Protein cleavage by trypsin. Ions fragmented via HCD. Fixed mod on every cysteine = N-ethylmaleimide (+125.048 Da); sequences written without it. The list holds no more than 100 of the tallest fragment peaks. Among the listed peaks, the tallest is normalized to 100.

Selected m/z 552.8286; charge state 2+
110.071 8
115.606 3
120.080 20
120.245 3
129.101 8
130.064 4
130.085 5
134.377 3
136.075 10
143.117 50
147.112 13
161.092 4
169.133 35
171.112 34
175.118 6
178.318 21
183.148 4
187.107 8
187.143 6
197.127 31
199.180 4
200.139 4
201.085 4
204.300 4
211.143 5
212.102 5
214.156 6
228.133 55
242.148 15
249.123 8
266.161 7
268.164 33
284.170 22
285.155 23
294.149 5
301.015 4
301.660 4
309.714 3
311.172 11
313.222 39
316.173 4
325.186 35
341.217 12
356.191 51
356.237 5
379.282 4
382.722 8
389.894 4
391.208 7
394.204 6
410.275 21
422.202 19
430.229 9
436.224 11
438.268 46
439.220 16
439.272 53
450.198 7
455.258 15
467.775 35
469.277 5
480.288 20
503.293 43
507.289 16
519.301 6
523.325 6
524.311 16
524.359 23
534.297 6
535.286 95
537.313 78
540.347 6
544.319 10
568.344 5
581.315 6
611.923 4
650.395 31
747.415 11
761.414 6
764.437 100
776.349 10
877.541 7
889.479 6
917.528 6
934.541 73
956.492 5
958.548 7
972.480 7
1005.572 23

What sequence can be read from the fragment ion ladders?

The precursor sits at m/z 552.8286 with charge 2+, so the neutral mass is 1103.643 Da.

y series, read from the C-terminus, starting from water plus a proton (19.018):
y1 147.112: +128.094 = K
y2 284.170: +137.058 = H
y4 480.288: +196.118 = a gap that may be P + V (this step gives no order)
y5 537.313: +57.025 = G
y6 650.395: +113.082 = L/I
y7 764.437: +114.042 = N
y9 934.541: +170.104 = a gap that may be A + V, or G + L/I (this step gives no order)
y10 1005.572: +71.031 = A
Intact peptide (MH+) less the final y ion: 99.08 = V

Starting from a proton (1.007), the b series reads from the N-terminus:
b2 171.112: +170.105 = a gap that may be A + V, or G + L/I (this step gives no order)
b3 228.133: +57.021 = G
b4 341.217: +113.084 = L/I
b5 455.258: +114.041 = N
b6 568.344: +113.086 = L/I
b? 958.548: +390.204 = unidentified residues
Step from the last b ion to MH+ less water: 128.09 = K

The steps fix VAGLNLG(196.118 Da)HK, where a mass stands for residues that they leave open. L = Leu or Ile.

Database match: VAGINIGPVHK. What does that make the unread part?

- PV: calculated 196.121, observed 196.118
Whole peptide: calculated 1103.645 Da, measured 1103.643.

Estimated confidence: 99%
Interpreted peaks: 147.112 y1, 284.170 y2, 480.288 y4, 537.313 y5, 650.395 y6, 764.437 y7, 382.722 y7^2, 934.541 y9, 467.775 y9^2, 1005.572 y10, 503.293 y10^2, 171.112 b2, 228.133 b3, 341.217 b4, 455.258 b5, 568.344 b6, 958.548 b10, 129.101 y1-18, 130.085 y1-17, 266.161 y2-18, 747.415 y7-17, 143.117 a2, 200.139 a3, 313.222 a4, 540.347 a6, 544.319 prec-17^2, 169.133 PV-28 internal, 197.127 PV internal, 242.148 AGI internal, 268.164 IGP internal, 285.155 GIN internal, 356.191 AGIN internal, 391.208 GPVH internal, 110.071 imm(H)